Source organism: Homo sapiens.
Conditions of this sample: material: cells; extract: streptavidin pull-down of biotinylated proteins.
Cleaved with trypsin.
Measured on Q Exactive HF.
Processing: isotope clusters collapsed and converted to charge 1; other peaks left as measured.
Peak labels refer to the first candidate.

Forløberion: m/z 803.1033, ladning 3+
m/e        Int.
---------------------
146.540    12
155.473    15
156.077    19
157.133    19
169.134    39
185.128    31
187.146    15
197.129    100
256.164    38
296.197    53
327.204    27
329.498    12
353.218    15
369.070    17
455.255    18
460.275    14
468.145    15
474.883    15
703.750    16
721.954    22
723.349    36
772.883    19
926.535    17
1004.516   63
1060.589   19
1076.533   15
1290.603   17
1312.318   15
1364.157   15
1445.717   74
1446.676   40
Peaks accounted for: 156.077 [y1 +H], 1004.516 [y9], 1445.717 [y14], 723.349 [y14++], 772.883 [y15++ +V], 185.128 [b2 +AI], 256.164 [b3 +A], 157.133 [a2], 296.197 [internal VPV], 327.204 [internal AIAA], 353.218 [internal GVPV]
Assignment: AIAIAAGVPVVPGTDAPITSLHEAH - highly likely
Calculated monoisotopic mass: 2406.2907 Da | Intensity explained: 47% | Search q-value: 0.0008